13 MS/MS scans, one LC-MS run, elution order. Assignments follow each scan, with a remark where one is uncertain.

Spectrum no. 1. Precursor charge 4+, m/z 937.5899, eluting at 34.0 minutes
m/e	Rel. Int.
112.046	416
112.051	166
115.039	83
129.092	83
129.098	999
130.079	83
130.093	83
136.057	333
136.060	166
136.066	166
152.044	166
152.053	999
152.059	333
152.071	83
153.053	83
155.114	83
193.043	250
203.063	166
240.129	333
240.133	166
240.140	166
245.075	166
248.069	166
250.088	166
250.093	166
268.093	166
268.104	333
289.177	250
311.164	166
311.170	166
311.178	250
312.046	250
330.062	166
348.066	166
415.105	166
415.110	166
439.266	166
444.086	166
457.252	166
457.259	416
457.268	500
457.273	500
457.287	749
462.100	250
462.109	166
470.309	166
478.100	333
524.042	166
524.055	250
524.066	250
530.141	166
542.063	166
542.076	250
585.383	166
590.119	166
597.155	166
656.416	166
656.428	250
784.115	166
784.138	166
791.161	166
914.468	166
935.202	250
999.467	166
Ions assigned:
m/z 457.273: y5
m/z 585.383: y6 +K
m/z 656.416: y7 +A
m/z 470.309: b5
Sequence: KAAAKDDS[Phospho]DDDEEDS[Phospho]DDDDDDEDM[Oxidation]EEAKPAAAK (tentative)

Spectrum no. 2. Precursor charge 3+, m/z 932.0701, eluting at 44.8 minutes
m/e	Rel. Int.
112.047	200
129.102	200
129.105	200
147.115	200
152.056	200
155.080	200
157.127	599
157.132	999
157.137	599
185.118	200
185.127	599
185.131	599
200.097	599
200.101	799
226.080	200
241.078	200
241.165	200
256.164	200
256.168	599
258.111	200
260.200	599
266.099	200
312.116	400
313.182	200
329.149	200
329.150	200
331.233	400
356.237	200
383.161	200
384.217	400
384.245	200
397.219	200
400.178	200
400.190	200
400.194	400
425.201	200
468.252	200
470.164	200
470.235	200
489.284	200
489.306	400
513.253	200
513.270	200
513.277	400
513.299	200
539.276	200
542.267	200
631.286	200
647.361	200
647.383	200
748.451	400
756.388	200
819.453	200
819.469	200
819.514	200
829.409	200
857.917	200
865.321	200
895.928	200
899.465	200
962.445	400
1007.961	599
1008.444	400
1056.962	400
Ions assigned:
m/z 147.115: y1 +K
m/z 260.200: y2 +L
m/z 331.233: y3 +A
m/z 489.306: y5 +SA
m/z 647.383: y7 +GT
m/z 819.453: y9 +AT
m/z 185.127: b2 +AI
m/z 256.164: b3 +A
m/z 384.217: b4 +Q
m/z 513.270: b5 +E
m/z 129.102: y1-H2O
m/z 1056.962: y24-H3PO4++
m/z 865.321: b18-NH3++
m/z 157.132: a2
m/z 256.168: internal AAL
m/z 258.111: internal EAG
m/z 329.149: internal AQE
Sequence: AIAQEAGDQGS[Phospho]GSRGGS[Phospho]GGGDATGTSAALK (speculative); alternatively AIAQEAGDQGSGS[Phospho]RGGS[Phospho]GGGDATGTSAALK (speculative); alternatively AIAQEAGDQGS[Phospho]GS[Phospho]RGGSGGGDATGTSAALK (speculative)
The fragments leave the site open.

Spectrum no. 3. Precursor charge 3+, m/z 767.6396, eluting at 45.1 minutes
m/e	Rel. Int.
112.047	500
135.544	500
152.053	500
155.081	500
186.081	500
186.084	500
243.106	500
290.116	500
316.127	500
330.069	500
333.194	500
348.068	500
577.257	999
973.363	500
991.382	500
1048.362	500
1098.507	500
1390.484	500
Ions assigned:
m/z 333.194: y3 +TGR
m/z 577.257: y5 +ED
m/z 973.363: y21++
m/z 186.084: b2 +NA
m/z 243.106: b3 +G
m/z 1098.507: b14
m/z 1048.362: y10-H3PO4
m/z 1390.484: y16-H3PO4
m/z 290.116: internal AM[Oxidation]A
Sequence: NAGLPAM[Oxidation]AAGGGGGGGDS[Phospho]DDEDTGR (good)
Protein match: SART-1 family protein (CHLRE_03g156100v5, A0A2K3DW25)
Species: Chlamydomonas reinhardtii
Residues whose order the peaks leave open: N1-A2, P5-G14, G15-D20, E21-D22, T23-R25

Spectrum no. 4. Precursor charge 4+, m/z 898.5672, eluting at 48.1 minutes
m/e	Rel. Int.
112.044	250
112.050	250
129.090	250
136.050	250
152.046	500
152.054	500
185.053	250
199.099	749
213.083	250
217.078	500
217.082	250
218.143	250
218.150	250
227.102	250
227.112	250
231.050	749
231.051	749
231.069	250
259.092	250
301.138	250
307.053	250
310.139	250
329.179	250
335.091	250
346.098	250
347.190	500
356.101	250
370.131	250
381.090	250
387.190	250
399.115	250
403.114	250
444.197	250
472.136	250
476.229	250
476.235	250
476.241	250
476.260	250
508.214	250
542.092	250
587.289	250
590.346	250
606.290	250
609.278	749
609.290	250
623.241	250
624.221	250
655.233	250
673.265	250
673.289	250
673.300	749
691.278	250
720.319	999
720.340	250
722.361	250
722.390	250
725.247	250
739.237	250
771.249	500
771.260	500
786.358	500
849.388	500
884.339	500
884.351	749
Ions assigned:
m/z 218.150: y2 +AK
m/z 347.190: y3 +E
m/z 476.235: y4 +E
m/z 655.233: y11++
m/z 771.249: b6
m/z 884.339: b7 +L
m/z 329.179: y3-H2O
m/z 444.197: b4-H3PO4
m/z 673.265: b6-H3PO4
m/z 786.358: b7-H3PO4
Sequence: RM[Oxidation]GT[Phospho]NDLPET[Phospho]TDDEEGDDDDDDDEDEEEAK (tentative); alternatively RM[Oxidation]GT[Phospho]NDLPETT[Phospho]DDEEGDDDDDDDEDEEEAK (tentative)
The fragments leave the site open.

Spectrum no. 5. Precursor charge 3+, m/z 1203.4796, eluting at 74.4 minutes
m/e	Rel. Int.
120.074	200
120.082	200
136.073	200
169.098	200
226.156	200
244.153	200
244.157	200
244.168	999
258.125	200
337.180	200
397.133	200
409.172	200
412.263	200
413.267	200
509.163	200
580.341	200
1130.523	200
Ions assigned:
m/z 244.168: y2 +PK
m/z 412.263: y4 +PA
m/z 580.341: y6 +PA
m/z 1130.523: y10
m/z 226.156: y2-H2O
m/z 258.125: b3-H2O
m/z 169.098: internal PA
m/z 120.082: F immonium
m/z 136.073: Y immonium
Sequence: GAFYDDDDLDDGYDDDYDDDYYEEEPAPAPK (tentative)

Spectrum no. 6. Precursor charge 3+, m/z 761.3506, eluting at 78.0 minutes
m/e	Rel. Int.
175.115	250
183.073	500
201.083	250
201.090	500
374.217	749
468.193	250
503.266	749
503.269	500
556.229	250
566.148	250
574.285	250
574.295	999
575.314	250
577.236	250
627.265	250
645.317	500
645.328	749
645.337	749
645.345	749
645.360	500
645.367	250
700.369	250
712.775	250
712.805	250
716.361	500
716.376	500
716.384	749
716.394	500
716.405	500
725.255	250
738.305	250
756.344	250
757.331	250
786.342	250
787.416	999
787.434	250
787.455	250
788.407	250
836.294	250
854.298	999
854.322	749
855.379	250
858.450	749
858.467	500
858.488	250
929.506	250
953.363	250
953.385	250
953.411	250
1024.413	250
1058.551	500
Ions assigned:
m/z 374.217: y3 +AQR
m/z 503.266: y4 +E
m/z 574.295: y5 +A
m/z 645.328: y6 +A
m/z 716.361: y7 +A
m/z 787.416: y8 +A
m/z 858.450: y9 +A
m/z 725.255: b7
m/z 854.298: b8 +E
m/z 953.363: b9 +V
m/z 1024.413: b10 +A
m/z 566.148: b5-NH3
m/z 556.229: b6-H3PO4
m/z 627.265: b7-H3PO4
m/z 836.294: b8-H2O
m/z 855.379: b9-H3PO4
Sequence: QSS[Phospho]AEAAEVAEAEAAAAAAEAQR (tentative); alternatively QS[Phospho]SAEAAEVAEAEAAAAAAEAQR (tentative)
The fragments leave the site open.
Protein match: adenylate kinase (CHLRE_06g249900v5, A8HYW3)
Species: Chlamydomonas reinhardtii

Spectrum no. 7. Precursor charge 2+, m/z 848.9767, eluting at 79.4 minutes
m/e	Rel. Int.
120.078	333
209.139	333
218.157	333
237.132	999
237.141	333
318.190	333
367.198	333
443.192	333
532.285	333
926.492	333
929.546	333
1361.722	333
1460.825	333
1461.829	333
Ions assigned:
m/z 929.546: y9
m/z 1361.722: y13
m/z 1460.825: y14 +V
m/z 237.132: b2 +HV
m/z 318.190: b3-H2O
m/z 209.139: a2
m/z 120.078: F immonium
m/z 1461.829: y14 isotope
Sequence: HVVFGEVVEGLDVVAK (tentative)

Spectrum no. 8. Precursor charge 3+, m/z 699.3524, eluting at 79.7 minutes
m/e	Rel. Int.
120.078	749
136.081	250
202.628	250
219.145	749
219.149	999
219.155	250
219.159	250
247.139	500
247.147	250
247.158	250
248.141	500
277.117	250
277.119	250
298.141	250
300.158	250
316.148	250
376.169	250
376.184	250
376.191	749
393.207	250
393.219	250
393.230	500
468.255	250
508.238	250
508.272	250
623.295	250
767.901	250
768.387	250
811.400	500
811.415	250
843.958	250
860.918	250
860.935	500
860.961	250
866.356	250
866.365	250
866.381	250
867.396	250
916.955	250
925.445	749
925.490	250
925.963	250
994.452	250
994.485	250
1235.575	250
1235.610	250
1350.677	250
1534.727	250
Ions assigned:
m/z 393.230: y3 +AFR
m/z 866.365: y7
m/z 994.452: y8 +K
m/z 1235.610: y10 +LQ
m/z 1534.727: y13 +LAD
m/z 811.400: y14++ +S
m/z 860.935: y15++ +V
m/z 925.445: y16++ +E
m/z 247.147: b2 +VF
m/z 376.184: b3 +E
m/z 376.191: y3-NH3
m/z 916.955: y16-NH3++
m/z 219.149: a2
m/z 277.119: internal FE
m/z 300.158: internal LAD
m/z 120.078: F immonium
Sequence: VFEVSLADLQKNEDDAFR (good)
Protein match: Small ribosomal subunit protein eS1 (CHLREDRAFT_168484, A8HS48)
Species: Chlamydomonas reinhardtii
Residues whose order the peaks leave open: V1-F2, L6-D8, L9-Q10, N12-D15, A16-R18

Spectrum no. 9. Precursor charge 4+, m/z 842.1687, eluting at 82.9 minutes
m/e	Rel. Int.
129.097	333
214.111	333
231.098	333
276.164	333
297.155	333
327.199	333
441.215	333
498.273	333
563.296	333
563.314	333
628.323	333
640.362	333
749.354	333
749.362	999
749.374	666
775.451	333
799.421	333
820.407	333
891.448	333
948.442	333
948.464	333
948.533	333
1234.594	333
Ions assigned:
m/z 563.296: y5
m/z 749.354: y7 +GE
m/z 820.407: y8 +A
m/z 891.448: y9 +A
m/z 948.464: y10 +G
m/z 1234.594: y14
m/z 628.323: b9
Sequence: ASAGGAAAAAVAAALATEGGASS[Phospho]PVAGAASGAAGEPAYGR (speculative); alternatively ASAGGAAAAAVAAALATEGGAS[Phospho]SPVAGAASGAAGEPAYGR (speculative); alternatively AS[Phospho]AGGAAAAAVAAALATEGGASSPVAGAASGAAGEPAYGR (speculative); alternatively ASAGGAAAAAVAAALAT[Phospho]EGGASSPVAGAASGAAGEPAYGR (speculative)
The fragments leave the site open.

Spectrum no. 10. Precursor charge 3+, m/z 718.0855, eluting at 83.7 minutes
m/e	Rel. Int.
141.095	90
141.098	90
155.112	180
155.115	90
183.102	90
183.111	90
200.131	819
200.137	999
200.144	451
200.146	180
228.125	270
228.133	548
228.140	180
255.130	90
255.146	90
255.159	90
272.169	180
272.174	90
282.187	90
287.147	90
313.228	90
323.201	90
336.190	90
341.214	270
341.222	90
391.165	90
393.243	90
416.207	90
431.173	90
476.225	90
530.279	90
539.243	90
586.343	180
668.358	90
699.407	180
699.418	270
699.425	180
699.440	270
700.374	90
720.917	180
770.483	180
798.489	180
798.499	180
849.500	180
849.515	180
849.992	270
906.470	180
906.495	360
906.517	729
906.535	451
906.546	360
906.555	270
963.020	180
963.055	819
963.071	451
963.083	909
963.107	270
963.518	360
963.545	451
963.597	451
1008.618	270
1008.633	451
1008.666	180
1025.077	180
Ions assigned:
m/z 272.174: y2 +PR
m/z 586.343: y5 +SNI
m/z 699.418: y6 +I
m/z 798.489: y7 +V
m/z 1008.618: y9 +PI
m/z 720.917: y12++ +FRE
m/z 849.500: y15++ +GTV
m/z 906.517: y16++ +N
m/z 963.055: y17++ +L
m/z 228.133: b2 +NI
m/z 341.222: b3 +L
m/z 255.146: y2-NH3
m/z 341.214: y6-H2O++
m/z 200.137: a2
m/z 313.228: a3
m/z 530.279: internal FREP
Sequence: NILNGTVFREPIVISNIPR (good)
Protein match: Isocitrate dehydrogenase [NADP] (CHLRE_04g214500v5, A0A2K3DTT8)
Species: Chlamydomonas reinhardtii
Residues whose order the peaks leave open: N1-I2, G5-V7, F8-E10, P11-I12, S15-I17, P18-R19

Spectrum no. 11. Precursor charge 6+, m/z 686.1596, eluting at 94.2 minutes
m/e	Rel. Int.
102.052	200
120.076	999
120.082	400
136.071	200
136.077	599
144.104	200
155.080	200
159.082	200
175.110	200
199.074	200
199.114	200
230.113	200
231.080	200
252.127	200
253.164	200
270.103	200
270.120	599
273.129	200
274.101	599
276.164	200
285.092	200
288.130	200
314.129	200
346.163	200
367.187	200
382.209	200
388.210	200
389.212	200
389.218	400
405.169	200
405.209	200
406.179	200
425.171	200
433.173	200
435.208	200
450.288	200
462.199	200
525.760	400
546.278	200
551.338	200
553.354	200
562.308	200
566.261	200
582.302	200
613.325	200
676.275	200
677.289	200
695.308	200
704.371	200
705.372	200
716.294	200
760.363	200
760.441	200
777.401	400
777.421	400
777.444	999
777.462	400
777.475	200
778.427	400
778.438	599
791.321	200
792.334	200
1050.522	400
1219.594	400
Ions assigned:
m/z 450.288: y3 +FKR
m/z 551.338: y4 +T
m/z 276.164: y4++
m/z 777.421: y6 +PE
m/z 389.218: y6++
m/z 1050.522: y9 +SAD
m/z 525.760: y9++
m/z 582.302: y10++ +L
m/z 562.308: b5
m/z 760.363: b7-H2O
m/z 230.113: internal TAG
m/z 433.173: internal PGDY
m/z 676.275: internal PGDYGW
m/z 120.082: F immonium
m/z 136.077: Y immonium
Sequence: FLGPFSEGDTPAYLTGEFPGDYGWDTAGLSADPETFKR (tentative)

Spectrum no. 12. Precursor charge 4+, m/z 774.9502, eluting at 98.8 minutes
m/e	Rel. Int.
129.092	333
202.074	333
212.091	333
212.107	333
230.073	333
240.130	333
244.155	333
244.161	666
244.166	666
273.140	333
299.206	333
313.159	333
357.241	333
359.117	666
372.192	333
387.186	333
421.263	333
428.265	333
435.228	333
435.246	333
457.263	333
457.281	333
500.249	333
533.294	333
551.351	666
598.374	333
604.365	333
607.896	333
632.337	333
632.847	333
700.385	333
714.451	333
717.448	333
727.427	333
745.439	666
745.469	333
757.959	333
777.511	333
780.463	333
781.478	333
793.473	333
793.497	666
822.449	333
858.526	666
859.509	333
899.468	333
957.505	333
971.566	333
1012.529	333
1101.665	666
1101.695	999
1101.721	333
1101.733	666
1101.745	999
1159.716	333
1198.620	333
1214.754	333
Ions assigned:
m/z 244.166: y2 +PK
m/z 777.511: y7
m/z 1101.665: y10 +PNI
m/z 551.351: y10++
m/z 1214.754: y11 +L
m/z 607.896: y11++
m/z 714.451: y14++ +GGV
m/z 757.959: y15++ +S
m/z 793.473: y16++ +A
m/z 230.073: b2 +ND
m/z 359.117: b3 +E
m/z 1012.529: b9
m/z 299.206: internal LGK
m/z 387.186: internal GEVT
Sequence: NDEELGKLLGEVTIASGGVLPNIHAVLLPK (good)
Residues whose order the peaks leave open: N1-D2, E4-L9, G10-I14, G17-V19, P21-I23, H24-L28, P29-K30

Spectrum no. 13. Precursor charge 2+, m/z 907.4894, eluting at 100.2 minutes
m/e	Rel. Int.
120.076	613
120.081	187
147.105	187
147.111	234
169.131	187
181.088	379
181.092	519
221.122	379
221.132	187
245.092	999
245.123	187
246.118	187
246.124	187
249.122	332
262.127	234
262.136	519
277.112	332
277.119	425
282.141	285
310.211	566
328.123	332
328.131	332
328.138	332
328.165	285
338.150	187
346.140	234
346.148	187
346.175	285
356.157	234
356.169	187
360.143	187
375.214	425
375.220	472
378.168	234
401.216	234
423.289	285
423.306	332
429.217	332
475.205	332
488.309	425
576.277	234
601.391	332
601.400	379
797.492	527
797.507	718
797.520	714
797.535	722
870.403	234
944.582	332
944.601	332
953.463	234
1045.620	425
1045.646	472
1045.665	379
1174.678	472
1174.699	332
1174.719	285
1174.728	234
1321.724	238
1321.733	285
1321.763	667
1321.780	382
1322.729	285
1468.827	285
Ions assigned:
m/z 147.111: y1 +K
m/z 262.136: y2 +D
m/z 375.220: y3 +L
m/z 488.309: y4 +L
m/z 601.391: y5 +L
m/z 797.507: y7 +PV
m/z 944.582: y8 +F
m/z 1045.620: y9 +T
m/z 1174.678: y10 +E
m/z 1321.733: y11 +F
m/z 1468.827: y12 +F
m/z 245.092: b2 +M[Oxidation]P
m/z 346.140: b3 +T
m/z 282.141: b3-CH4SO
m/z 328.131: b3-H2O
m/z 475.205: b4-H2O
m/z 576.277: b5-CH4SO
m/z 310.211: internal PVL
m/z 328.165: internal PTF-H2O
m/z 346.175: internal PTF
m/z 120.081: F immonium
m/z 1322.729: y11 isotope
Sequence: M[Oxidation]PTFFETFPVLLLDK (firm)
Protein match: Photosystem II CP47 reaction center protein (psbB, P37255)
Species: Chlamydomonas reinhardtii
Residues whose order the peaks leave open: M1-P2, P9-V10

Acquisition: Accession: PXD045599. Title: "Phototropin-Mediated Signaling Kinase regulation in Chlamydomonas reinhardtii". Sample: Chlamydomonas reinhardtii. Phosphoproteomics of Chlamydomonas reinhardtii wild type and phototropin mutant cells to find kinases in the phototropin signaling pathway. Cells were dark acclimated and then exposed to blue light. The digest was prepared with trypsin. For these measurements the instrument was TripleTOF 5600.